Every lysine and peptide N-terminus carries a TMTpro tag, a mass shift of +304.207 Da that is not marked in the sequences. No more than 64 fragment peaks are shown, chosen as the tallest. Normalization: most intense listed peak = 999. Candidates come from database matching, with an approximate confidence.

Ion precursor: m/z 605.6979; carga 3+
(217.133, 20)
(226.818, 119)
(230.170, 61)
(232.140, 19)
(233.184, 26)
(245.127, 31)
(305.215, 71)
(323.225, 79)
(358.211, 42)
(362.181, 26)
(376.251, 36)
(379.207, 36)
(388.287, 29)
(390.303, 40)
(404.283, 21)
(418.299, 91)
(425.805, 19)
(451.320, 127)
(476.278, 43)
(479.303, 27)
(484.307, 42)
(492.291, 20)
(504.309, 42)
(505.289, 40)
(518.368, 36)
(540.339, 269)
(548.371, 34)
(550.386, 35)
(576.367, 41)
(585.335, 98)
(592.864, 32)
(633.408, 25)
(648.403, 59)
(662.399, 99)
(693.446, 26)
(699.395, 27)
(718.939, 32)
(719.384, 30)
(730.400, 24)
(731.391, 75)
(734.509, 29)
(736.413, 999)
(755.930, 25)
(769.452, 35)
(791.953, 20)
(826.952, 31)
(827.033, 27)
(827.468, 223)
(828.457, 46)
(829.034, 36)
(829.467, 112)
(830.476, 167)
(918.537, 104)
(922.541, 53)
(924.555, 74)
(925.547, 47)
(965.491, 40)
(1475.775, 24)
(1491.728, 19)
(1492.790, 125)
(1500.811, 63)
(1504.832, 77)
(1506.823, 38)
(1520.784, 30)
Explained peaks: 232.14 (y2 +GR) | 379.21 (y3 +F) | 492.29 (y4 +I) | 736.41 (y6 +PF) | 965.49 (y9 +GGD) | 699.40 (y10++ +K) | 418.30 (b1 +L) | 425.81 (b2++ +K) | 540.34 (b5++ +GGD) | 662.40 (b7++ +PF) | 718.94 (b8++ +I) | 362.18 (y3-NH3) | 719.38 (y6-NH3) | 390.30 (a1) | 358.21 (int. PFI) | 305.22 (tag ion)
Matches: {"LKGGDPFIFGR": "very high"}
Modified residues: only the fixed ones; Chemical formula: C73[13C]14H137N17[15N]4O20; Precursor mass error: +1.0 ppm; Precursor neutral mass: 1814.072 Da; Residues whose order the peaks leave open: G3-D5, P6-F7, G10-R11

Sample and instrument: Protease used: trypsin. MS/MS acquired on Orbitrap Fusion Lumos.